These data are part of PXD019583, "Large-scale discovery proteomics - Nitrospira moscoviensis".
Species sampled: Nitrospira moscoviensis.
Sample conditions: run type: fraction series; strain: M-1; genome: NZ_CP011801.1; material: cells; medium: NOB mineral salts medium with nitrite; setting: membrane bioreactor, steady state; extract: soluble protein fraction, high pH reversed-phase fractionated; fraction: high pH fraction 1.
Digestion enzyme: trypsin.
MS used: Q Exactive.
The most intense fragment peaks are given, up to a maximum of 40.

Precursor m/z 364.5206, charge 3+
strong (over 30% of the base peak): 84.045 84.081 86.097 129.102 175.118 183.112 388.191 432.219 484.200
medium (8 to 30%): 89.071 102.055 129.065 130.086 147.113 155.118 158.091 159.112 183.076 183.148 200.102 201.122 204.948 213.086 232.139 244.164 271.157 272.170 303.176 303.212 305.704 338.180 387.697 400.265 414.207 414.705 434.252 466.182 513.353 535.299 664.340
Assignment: EVAQETMKR
Match probability: 99%
Formula: C44H78N14O16S
Monoisotopic mass: 1090.5441 Da
Mass error: -3.8 ppm
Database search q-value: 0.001
Source protein: Pyruvate, phosphate dikinase (ppdK, A0A0K2GF53)
Location: 748-756
Taxon: Nitrospira moscoviensis
Annotation: 84.045 is Imm-E-H2O, 84.081 is Imm-K-NH3, 102.055 is a1, 158.091 is y1-NH3, 175.118 is y1, 201.122 is a2, 303.212 is y2, 387.697 is y6-H2O 2+, 388.191 is y6-NH3 2+, 432.219 is y7 2+, 434.252 is y3, 535.299 is y4, 664.340 is y5